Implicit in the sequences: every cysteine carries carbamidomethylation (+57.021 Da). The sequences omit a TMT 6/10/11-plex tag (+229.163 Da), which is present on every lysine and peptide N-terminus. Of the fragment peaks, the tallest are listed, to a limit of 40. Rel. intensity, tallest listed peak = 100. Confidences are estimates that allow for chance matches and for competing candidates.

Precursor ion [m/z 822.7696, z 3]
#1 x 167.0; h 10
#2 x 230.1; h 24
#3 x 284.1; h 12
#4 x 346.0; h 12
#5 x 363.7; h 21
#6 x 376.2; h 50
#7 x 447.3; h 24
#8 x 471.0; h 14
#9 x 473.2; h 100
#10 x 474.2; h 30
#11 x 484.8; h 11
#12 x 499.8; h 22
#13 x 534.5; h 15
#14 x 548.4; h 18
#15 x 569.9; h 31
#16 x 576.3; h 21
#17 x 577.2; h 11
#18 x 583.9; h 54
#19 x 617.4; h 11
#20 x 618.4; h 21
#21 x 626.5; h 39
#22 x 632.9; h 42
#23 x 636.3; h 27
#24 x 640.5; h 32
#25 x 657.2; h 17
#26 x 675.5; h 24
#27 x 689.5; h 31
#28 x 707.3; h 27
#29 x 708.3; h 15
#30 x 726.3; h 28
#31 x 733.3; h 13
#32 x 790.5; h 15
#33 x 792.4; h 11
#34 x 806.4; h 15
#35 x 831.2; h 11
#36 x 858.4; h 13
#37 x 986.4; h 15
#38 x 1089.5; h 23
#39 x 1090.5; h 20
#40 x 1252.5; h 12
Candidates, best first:
1) RYS[Phospho]DHAGPAIPSVVAYPK - 0.99
PTMs: phosphorylation on S3; Chemical formula: C104[13C]8H175N26[15N]2O32P; Calculated monoisotopic mass: 2465.2874 Da; Organism: Homo sapiens; Neutral mass: 2465.287 Da; Residues whose order the peaks leave open: R1-D4, A6-A9, P11-V13
Fragment matches:
#1 x 167.0; h 10; label unknown
#2 x 230.1; h 24; label unknown
#3 x 284.1; h 12; label unknown
#4 x 346.0; h 12; label unknown
#5 x 363.7; h 21; label unknown
#6 x 376.2; h 50; label y1
#7 x 447.3; h 24; label unknown
#8 x 471.0; h 14; label unknown
#9 x 473.2; h 100; label y2
#10 x 474.2; h 30; label y2 isotope
#11 x 484.8; h 11; label b5++
#12 x 499.8; h 22; label b7-H3PO4++
#13 x 534.5; h 15; label unknown
#14 x 548.4; h 18; label b8-H3PO4++
#15 x 569.9; h 31; label unknown
#16 x 576.3; h 21; label unknown
#17 x 577.2; h 11; label unknown
#18 x 583.9; h 54; label b9-H3PO4++
#19 x 617.4; h 11; label unknown
#20 x 618.4; h 21; label unknown
#21 x 626.5; h 39; label unknown
#22 x 632.9; h 42; label b9++
#23 x 636.3; h 27; label y3
#24 x 640.5; h 32; label b10-H3PO4++
#25 x 657.2; h 17; label unknown
#26 x 675.5; h 24; label unknown
#27 x 689.5; h 31; label b10++
#28 x 707.3; h 27; label y4
#29 x 708.3; h 15; label y4 isotope
#30 x 726.3; h 28; label unknown
#31 x 733.3; h 13; label b4-H3PO4
#32 x 790.5; h 15; label unknown
#33 x 792.4; h 11; label unknown
#34 x 806.4; h 15; label y5
#35 x 831.2; h 11; label b4
#36 x 858.4; h 13; label unknown
#37 x 986.4; h 15; label unknown
#38 x 1089.5; h 23; label y8
#39 x 1090.5; h 20; label y8 isotope
#40 x 1252.5; h 12; label unknown

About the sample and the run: Organism of origin: Homo sapiens. Sample conditions: material: liver biopsy; clinical group: chronic hepatitis C virus infection; treatment: before and after direct-acting antiviral therapy mixed in TMT plex. The experiment used Orbitrap Fusion as its mass spectrometer. Low-resolution MS/MS; allow 0.5 m/z on fragment masses.